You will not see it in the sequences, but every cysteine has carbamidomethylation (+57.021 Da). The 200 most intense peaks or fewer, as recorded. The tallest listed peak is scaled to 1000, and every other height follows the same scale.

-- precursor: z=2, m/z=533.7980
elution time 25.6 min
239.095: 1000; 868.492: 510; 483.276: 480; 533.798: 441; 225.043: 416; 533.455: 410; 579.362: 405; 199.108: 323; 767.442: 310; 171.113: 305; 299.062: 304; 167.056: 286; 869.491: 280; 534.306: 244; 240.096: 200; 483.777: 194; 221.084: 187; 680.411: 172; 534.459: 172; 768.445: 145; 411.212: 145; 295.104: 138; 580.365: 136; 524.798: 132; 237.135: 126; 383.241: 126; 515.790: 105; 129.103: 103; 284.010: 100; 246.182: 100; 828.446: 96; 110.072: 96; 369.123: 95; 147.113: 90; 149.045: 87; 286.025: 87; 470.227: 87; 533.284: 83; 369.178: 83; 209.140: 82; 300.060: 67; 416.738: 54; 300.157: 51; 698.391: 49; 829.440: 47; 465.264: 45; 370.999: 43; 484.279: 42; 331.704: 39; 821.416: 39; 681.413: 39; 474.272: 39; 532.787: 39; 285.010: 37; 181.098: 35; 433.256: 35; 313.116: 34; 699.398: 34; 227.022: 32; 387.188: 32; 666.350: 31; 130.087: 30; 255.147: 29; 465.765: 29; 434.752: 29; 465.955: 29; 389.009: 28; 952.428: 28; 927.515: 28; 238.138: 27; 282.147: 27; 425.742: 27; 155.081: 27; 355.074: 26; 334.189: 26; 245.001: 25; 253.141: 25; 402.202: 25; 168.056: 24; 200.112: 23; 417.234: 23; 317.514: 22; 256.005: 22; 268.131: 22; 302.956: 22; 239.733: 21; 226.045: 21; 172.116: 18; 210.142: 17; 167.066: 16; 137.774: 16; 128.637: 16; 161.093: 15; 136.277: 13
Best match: TPTSTPVHVK, 0.99
Mods: none
Theoretical neutral mass: 1065.5819 Da
Protein: YEATS domain-containing protein 2 (YEATS2, Q9ULM3)
Location: 478-487
Neutral mass: 1065.581 Da
Stretches of unproven order: P6-V7
Peak labels: 110.072 [imm H] | 129.103 [y1-H2O] | 130.087 [y1-NH3] | 147.113 [y1] | 171.113 [a2] | 172.116 [a2 isotope] | 181.098 [b2-H2O] | 199.108 [b2] | 200.112 [b2 isotope] | 209.140 [internal VH-CO] | 210.142 [internal VH-CO isotope] | 237.135 [internal VH] | 238.138 [internal VH isotope] | 246.182 [y2] | 282.147 [b3-H2O] | 300.157 [b3] | 331.704 [y6-H2O(2+)] | 334.189 [internal PVH] | 369.178 [b4-H2O] | 383.241 [y3] | 387.188 [b4] | 411.212 [b8(2+)] | 425.742 [y8-H2O(2+)] | 433.256 [internal PVHV] | 434.752 [y8(2+)] | 470.227 [b5-H2O] | 474.272 [y9-H2O(2+)] | 483.276 [y9(2+)] | 483.777 [y9(2+) isotope] | 484.279 [y9(2+) 2nd isotope] | 524.798 [p-H2O(2+)] | 533.798 [p(2+)] | 579.362 [y5] | 580.365 [y5 isotope] | 666.350 [b7-H2O] | 680.411 [y6] | 681.413 [y6 isotope] | 767.442 [y7] | 768.445 [y7 isotope] | 821.416 [b8] | 868.492 [y8] | 869.491 [y8 isotope]

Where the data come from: Biological source: Homo sapiens. Proteins were cut into peptides with trypsin. Precursor fragmentation: HCD.